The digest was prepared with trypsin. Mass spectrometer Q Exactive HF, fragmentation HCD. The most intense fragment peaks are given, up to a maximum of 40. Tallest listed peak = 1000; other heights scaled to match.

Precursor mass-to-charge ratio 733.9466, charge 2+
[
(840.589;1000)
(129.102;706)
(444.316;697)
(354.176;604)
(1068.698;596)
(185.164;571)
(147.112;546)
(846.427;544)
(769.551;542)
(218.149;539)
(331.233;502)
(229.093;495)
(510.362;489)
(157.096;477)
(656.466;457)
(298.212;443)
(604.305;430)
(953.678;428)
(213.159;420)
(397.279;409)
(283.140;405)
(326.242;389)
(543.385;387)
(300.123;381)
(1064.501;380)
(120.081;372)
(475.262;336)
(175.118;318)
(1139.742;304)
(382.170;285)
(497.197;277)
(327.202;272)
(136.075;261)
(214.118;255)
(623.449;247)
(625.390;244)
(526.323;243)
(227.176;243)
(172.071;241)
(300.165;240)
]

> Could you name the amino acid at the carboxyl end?
K, that is, lysine.

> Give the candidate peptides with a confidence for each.
VGGNADLALLVLLAK (0.99)

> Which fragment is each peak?
a2: 129.102
y1: 147.112
b2: 157.096
internal-GN: 172.071
internal-LV-CO: 185.164
internal-LV: 213.159
b3: 214.118
y2: 218.149
internal-LL: 227.176
internal-GGN: 229.093
internal-LAL: 298.212
internal-LLV: 326.242
y3: 331.233
b5-NH3: 382.170
internal-ALLV: 397.279
y4: 444.316
b6-NH3: 497.197
y5: 543.385
y6: 656.466
y7: 769.551
y8: 840.589
y9: 953.678
y10: 1068.698
y11: 1139.742